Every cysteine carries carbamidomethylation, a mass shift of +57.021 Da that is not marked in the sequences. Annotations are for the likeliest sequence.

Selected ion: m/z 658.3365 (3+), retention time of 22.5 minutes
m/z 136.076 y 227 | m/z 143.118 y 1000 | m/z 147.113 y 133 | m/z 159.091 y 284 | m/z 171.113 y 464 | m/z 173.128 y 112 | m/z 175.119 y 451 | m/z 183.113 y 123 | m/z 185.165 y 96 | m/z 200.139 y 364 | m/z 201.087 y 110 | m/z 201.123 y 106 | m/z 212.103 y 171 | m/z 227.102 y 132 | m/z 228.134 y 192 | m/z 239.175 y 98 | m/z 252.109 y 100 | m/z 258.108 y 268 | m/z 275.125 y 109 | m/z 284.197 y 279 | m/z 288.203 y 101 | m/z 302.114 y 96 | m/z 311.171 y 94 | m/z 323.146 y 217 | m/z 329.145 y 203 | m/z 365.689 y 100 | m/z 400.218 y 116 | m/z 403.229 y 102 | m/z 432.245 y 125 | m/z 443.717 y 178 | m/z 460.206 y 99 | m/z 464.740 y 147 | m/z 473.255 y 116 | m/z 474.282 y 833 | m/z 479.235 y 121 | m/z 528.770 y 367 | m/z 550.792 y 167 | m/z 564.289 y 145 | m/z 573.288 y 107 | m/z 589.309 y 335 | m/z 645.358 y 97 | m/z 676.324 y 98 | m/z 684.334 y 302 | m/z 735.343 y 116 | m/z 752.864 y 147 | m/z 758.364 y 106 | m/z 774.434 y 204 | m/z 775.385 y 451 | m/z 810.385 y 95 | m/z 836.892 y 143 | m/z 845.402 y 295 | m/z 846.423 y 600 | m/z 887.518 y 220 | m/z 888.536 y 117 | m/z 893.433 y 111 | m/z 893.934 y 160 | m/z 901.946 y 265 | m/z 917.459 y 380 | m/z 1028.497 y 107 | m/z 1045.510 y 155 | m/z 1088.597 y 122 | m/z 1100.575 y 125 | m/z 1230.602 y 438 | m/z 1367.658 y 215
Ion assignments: 175.119 y1; 288.203 y2; 474.282 y3; 589.309 y4; 775.385 y5; 846.423 y6; 917.459 y7; 1230.602 y10; 1367.658 y11; 684.334 y11²⁺; 752.864 y12²⁺; 845.402 y14²⁺; 901.946 y15²⁺; 171.113 b2; 284.197 b3; 464.740 b9²⁺; 528.770 b10²⁺; 564.289 b11²⁺; 758.364 y5-NH3; 1028.497 y8-NH3; 836.892 y14-NH3²⁺; 893.433 y15-NH3²⁺; 143.118 a2; 252.109 int. NH; 275.125 int. HH; 302.114 int. WD; 323.146 int. ANH; 460.206 int. ANHH; 159.091 imm W; 893.934 y15-NH3²⁺ 13C
Top hit: GLLANHHGQQAAWDWIR - 99%
Mods: none; Precursor mass error: +3.1 ppm; Intensity explained: 64%; Bond coverage: 13 of 16; Neutral mass: 1971.988 Da; Order not shown by the fragments: G1-L2, A4-N5, G8-Q9

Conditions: The proteins were cleaved with trypsin. Instrument and fragmentation method: Q Exactive, HCD.